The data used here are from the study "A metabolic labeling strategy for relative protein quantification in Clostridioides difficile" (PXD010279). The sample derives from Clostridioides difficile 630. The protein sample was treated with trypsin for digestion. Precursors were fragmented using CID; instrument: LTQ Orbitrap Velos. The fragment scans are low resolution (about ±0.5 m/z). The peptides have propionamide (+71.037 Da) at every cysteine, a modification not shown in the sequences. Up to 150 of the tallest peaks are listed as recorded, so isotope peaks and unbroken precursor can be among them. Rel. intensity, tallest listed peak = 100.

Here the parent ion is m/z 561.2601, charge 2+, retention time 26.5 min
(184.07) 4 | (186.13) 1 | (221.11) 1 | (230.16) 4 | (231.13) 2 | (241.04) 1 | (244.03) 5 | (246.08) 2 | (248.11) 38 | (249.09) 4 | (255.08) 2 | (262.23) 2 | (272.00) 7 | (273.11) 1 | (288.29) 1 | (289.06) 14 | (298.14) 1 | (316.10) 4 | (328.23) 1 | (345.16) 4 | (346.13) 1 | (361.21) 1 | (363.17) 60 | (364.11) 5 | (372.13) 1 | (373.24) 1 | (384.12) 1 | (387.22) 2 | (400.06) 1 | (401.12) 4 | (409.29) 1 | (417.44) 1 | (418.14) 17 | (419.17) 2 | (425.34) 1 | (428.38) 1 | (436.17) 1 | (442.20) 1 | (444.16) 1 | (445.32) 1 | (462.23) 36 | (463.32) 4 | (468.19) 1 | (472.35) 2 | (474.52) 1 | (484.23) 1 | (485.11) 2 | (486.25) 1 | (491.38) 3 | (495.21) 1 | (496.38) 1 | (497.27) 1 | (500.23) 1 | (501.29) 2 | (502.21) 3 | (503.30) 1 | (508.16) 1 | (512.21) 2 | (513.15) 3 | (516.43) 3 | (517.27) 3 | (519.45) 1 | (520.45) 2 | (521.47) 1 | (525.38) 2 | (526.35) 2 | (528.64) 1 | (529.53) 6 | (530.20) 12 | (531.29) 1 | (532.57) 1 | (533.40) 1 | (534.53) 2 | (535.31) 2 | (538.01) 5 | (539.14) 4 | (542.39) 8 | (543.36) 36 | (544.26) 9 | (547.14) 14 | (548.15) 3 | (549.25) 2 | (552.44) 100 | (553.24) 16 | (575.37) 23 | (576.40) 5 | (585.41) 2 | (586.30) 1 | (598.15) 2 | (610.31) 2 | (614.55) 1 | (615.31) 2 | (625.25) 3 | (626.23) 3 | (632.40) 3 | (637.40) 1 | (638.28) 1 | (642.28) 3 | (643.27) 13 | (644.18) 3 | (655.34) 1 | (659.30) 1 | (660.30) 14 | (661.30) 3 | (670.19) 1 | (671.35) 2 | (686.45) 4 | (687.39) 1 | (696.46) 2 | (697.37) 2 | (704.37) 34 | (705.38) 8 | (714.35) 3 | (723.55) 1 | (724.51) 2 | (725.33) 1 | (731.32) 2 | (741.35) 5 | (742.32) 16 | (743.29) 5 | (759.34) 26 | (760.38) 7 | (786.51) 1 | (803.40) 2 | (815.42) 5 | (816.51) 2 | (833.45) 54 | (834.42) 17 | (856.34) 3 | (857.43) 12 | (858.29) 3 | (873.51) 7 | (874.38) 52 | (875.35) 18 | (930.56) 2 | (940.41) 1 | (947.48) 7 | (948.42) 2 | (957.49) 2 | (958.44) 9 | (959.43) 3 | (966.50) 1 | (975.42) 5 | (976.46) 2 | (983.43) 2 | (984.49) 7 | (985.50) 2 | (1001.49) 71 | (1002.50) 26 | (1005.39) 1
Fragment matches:
ion	m/z
y2	248.11
y3	363.17
y4	462.23
y5	575.37
y6	704.37
y7	833.45
y8	947.48
b2	289.06
b3	418.14
b4	547.14
b5	660.30
b6	759.34
b7	874.38
b8	975.42
y2-18	230.16
y3-18	345.16
y6-18	686.45
y7-18	815.42
b2-17	272.00
b3-17	401.12
b4-17	530.20
b5-18	642.28
b5-17	643.27
b6-18	741.35
b6-17	742.32
b7-18	856.34
b8-17	958.44
a6	731.32
p-18^2	552.44
y3 isotope	364.11
b3 isotope	419.17
y4 isotope	463.32
b4-17 isotope	531.29
b4 isotope	548.15
y5 isotope	576.40
b5-17 isotope	644.18
b5 isotope	661.30
y6 isotope	705.38
b6-17 isotope	743.29
b6 isotope	760.38
y7-18 isotope	816.51
y7 isotope	834.42
b7 isotope	875.35
y8 isotope	948.42
b8-17 isotope	959.43
b8 isotope	976.46
Proposed sequence: CNEELVDTK - 99%
Elemental formula: C45H76N12O19S | Monoisotopic mass: 1120.5070 Da | Intensity explained: 65% | Bond coverage: 8 of 8 | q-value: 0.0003 | Protein: Isoleucine--tRNA ligase (ileS, Q182V2) | Species: Clostridioides difficile | Observed mass: 1120.506 Da | Order not fixed by the main ion series: none